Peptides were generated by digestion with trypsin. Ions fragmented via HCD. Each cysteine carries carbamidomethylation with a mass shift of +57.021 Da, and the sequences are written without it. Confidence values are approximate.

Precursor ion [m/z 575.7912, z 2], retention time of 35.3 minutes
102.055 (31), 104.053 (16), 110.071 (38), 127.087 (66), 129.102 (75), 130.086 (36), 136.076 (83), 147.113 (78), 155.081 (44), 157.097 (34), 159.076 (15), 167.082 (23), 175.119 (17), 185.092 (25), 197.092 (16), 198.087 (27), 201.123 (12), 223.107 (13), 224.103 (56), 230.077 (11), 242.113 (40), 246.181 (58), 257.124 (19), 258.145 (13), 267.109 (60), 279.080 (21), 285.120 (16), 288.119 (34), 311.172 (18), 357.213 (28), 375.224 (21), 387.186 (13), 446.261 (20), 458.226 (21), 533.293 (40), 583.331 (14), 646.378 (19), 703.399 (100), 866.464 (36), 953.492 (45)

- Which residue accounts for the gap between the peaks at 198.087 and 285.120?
  The step is 87.033; serine (S) has residue mass 87.032 and matches it.

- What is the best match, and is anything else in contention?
  [+43.0058]-GPSYGLSAEVK
Estimated probability: 0.99
Other contenders: n/a

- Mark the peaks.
  147.113 is y1 +K | 246.181 is y2 +V | 375.224 is y3 +E | 446.261 is y4 +A | 533.293 is y5 +S | 646.378 is y6 +L | 703.399 is y7 +G | 866.464 is y8 +Y | 953.492 is y9 +S | 198.087 is b2 +[+43.0058]-GP | 285.120 is b3 +S | 129.102 is y1-H2O | 130.086 is y1-NH3 | 357.213 is y3-H2O | 258.145 is y5-H2O²⁺ | 267.109 is b3-H2O | 257.124 is a3 | 157.097 is internal PS-CO | 159.076 is internal SA | 167.082 is internal PS-H2O | 185.092 is internal PS | 201.123 is internal LS | 288.119 is internal SAE | 387.186 is internal SAEV | 102.055 is immonium E | 136.076 is immonium Y

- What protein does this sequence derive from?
  Calponin-2 (CNN2, Q99439), residues 9 to 19; it is shared, with other genes numbering 1.

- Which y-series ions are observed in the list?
  y1, y2, y3, y4, y5, y6, y7, y8 and y9.